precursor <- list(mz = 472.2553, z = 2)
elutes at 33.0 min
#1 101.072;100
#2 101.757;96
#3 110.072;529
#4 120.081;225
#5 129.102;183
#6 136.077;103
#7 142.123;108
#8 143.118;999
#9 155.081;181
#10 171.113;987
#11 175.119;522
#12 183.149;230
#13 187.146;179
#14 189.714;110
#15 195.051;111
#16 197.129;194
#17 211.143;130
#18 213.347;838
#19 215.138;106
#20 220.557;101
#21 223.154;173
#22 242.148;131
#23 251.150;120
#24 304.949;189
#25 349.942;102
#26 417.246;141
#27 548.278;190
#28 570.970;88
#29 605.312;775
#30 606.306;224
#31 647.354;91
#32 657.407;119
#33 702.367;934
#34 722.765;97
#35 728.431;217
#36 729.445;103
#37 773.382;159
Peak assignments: y1 +R 175.119 | y3 +LE 417.246 | y4 +M 548.278 | y5 +G 605.312 | y6 +P 702.367 | y7 +A 773.382 | b2 +GL 171.113 | b3 +A 242.148 | a2 143.118 | internal-PG 155.081
Interpretation: GLAPGMLER
Probability: 99%
Monoisotopic mass: 942.4957 Da
Explained intensity: 51%
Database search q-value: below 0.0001
Protein's organism: Mycobacterium tuberculosis
Residues whose order the peaks leave open: G1-L2, L7-E8

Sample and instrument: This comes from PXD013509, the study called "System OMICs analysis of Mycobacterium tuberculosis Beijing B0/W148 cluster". In terms of species, the sample is from Mycobacterium tuberculosis. Cells grown statically in Middlebrook 7H9 with OADC, bead-beating lysis, SDS/DTT, 1D SDS-PAGE, in-gel trypsin digestion (fractionated or total load), C18 cleanup; nano-LC C18 with Q Exactive HF, data-dependent top-25 HCD. Digestion was done with trypsin.